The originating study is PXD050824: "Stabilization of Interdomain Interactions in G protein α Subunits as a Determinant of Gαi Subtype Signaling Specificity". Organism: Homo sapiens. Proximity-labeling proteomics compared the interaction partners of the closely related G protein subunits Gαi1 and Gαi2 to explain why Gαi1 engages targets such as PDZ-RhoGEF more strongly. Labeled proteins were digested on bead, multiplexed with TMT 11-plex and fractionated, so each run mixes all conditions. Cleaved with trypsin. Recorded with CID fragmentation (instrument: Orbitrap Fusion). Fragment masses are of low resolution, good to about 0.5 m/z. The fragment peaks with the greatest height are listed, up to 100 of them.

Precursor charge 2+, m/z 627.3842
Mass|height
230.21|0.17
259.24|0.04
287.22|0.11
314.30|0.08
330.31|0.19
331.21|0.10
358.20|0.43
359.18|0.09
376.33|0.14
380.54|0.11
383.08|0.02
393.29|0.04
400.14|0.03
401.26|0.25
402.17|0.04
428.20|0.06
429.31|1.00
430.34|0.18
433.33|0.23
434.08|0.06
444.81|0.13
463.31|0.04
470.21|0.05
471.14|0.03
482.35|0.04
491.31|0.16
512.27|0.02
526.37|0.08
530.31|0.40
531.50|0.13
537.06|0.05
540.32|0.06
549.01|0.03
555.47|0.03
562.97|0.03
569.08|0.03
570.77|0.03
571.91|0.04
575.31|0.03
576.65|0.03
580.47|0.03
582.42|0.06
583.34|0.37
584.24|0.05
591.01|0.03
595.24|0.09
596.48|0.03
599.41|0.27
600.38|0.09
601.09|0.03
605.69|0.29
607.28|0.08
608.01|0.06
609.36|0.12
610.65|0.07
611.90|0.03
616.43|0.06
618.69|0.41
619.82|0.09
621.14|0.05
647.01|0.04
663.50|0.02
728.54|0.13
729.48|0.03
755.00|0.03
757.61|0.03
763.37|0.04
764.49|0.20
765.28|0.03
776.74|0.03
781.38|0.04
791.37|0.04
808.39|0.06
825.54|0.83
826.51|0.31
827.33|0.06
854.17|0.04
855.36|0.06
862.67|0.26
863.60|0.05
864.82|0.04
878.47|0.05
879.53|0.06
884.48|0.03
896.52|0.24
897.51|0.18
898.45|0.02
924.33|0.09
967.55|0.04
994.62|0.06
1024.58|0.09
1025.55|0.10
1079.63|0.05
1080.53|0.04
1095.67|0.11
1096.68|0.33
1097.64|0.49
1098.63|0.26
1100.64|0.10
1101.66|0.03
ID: (+229.16)-GAAPTPPGK(+229.16)
Confidence: 99%
Could also be: none
Formula: C51[13C]8H98N12[15N]2O15 | Theoretical neutral mass: 1252.7545 Da | Error: -0.5 ppm | Explained intensity: 50% | Backbone bonds with an ion: 8 of 8 | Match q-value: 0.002 | Protein match: Treacle protein (TCOF1, Q13428) | Residues: 910-918 | Neutral mass: 1252.754 Da | Order taken from the database: none
Peak identities: y1 376.33, y2 433.33, y3 530.31, y4 2+ 314.30, y5 728.54, y6 825.54, y7 896.52, y8 967.55, b1 287.22, b2 358.20, b3 429.31, b4 526.37, y7-NH3 879.53, b5-H2O 609.36, a1 259.24, a2 330.31, a3 401.26, a5 599.41, precursor-H2O 2+ 618.69, b2 iso1 359.18, b3 iso1 430.34, y3 iso1 531.50, y5 iso1 729.48, y6 iso1 826.51, y7 iso1 897.51